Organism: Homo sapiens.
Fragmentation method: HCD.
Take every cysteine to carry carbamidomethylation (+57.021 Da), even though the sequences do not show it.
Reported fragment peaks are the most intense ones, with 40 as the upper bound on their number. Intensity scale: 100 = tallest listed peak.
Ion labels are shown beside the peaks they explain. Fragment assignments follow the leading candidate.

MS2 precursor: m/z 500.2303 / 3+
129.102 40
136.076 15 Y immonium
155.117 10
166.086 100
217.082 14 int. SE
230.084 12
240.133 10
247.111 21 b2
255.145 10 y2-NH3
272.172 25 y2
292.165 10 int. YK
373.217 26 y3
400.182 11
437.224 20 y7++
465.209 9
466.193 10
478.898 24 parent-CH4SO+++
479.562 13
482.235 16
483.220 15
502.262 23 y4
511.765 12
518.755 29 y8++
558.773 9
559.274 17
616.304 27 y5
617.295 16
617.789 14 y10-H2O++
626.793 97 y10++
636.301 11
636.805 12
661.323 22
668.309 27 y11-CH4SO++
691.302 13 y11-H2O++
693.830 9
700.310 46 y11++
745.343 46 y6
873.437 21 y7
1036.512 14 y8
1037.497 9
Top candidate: VM[Oxidation]SEYKENETPR, near certain, 99%
PTMs: oxidation on M2
Formula: C62H99N17O24S
Error: -5.3 ppm
Intensity explained: 59%
From protein: Putative ankyrin repeat domain-containing protein 26-like protein (ANKRD26P1, Q6NSI1)
Neutral mass: 1497.669 Da
Order not fixed by the main ion series: S3-E4, P11-R12